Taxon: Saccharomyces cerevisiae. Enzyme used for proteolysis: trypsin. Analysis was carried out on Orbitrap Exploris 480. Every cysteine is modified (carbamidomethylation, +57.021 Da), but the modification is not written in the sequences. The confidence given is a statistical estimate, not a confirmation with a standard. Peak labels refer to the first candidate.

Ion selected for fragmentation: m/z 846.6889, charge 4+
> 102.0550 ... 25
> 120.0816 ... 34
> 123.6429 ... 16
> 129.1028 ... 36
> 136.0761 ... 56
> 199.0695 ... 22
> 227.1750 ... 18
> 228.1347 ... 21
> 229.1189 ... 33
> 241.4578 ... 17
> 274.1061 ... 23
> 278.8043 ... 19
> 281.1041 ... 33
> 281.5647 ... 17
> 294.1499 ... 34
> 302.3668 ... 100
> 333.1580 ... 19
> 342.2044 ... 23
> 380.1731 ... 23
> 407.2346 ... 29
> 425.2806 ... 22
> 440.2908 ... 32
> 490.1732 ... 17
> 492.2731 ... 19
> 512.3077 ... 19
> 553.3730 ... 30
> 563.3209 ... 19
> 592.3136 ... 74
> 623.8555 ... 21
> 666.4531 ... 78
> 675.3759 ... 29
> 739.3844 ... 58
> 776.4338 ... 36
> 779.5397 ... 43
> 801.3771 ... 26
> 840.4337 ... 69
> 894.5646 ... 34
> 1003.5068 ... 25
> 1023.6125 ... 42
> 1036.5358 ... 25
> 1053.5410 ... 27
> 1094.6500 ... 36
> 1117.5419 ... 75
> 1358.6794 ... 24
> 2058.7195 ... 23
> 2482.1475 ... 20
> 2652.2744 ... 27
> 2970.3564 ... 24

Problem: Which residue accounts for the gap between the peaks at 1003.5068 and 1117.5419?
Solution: Measured gap 114.0351 versus residue mass 114.0429: a match to asparagine (N).

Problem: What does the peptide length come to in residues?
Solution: Residue count: 31.

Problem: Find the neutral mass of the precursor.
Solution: 3382.726 Da, the result of (m/z minus 1.00728) times 4.

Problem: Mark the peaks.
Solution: 294.1499 y2 +M[+15.9949]K | 407.2346 y3 +L | 592.3136 y5 +GQ | 739.3844 y6 +F | 840.4337 y7 +T | 1003.5068 y8 +Y | 1117.5419 y9 +N | 1358.6794 y12 +GAI | 440.2908 b4 | 553.3730 b5 +L | 666.4531 b6 +I | 779.5397 b7 +L | 894.5646 b8 +D | 1023.6125 b9 +E | 512.3077 b9²⁺ | 1094.6500 b10 +A | 129.1028 y1-H2O | 776.4338 y7-CH4SO | 1053.5410 y9-CH4SO | 227.1750 int. IL | 228.1347 int. IN | 229.1189 int. LD | 274.1061 int. SEG | 333.1580 int. FGQ | 342.2044 int. ILD | 425.2806 int. PTIL | 102.0550 imm(E) | 120.0816 imm(F) | 136.0761 imm(Y)

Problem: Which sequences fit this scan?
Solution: KPTILILDEATSALDVESEGAINYTFGQLM[+15.9949]K
Probability: 0.99

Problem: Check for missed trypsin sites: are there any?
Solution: The peptide contains none.

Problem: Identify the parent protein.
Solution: ATP-dependent permease MDL2, mitochondrial (MDL2, P33311), residues 603 to 633.